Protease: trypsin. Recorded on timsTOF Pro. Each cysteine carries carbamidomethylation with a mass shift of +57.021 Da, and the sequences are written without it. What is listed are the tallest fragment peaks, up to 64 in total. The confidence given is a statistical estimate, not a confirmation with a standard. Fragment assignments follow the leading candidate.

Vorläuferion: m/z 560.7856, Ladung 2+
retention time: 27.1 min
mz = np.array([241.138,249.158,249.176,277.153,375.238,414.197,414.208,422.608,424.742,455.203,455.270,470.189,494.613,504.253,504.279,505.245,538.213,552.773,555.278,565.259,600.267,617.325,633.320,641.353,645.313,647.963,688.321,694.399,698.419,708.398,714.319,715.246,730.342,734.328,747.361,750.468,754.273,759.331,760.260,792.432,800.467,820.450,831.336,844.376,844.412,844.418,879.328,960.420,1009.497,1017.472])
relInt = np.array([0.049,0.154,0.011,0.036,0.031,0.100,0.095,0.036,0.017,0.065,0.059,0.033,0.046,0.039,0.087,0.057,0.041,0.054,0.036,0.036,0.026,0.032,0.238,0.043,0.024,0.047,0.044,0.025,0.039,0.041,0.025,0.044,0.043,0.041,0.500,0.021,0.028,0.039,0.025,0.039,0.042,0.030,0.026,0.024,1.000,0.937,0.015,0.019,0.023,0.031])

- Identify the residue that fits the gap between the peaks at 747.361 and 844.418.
  Peak-to-peak difference 97.057; matches proline (P), residue mass 97.053.

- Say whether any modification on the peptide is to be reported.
  The answer is no.

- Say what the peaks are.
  {"y7": 844.418, "y6": 747.361, "y5": 633.320, "a2": 249.158, "y7-NH3++": 414.197, "y4": 504.279, "y6-NH3": 730.342, "y8++": 504.253, "b2": 277.153, "int. PNEE": 470.189, "y3": 375.238, "b5-NH3": 600.267}

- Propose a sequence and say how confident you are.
  LYPNEEISR (very strong)

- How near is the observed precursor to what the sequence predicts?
  Calculation gives m/z 560.7853, hence an error of +0.5 ppm.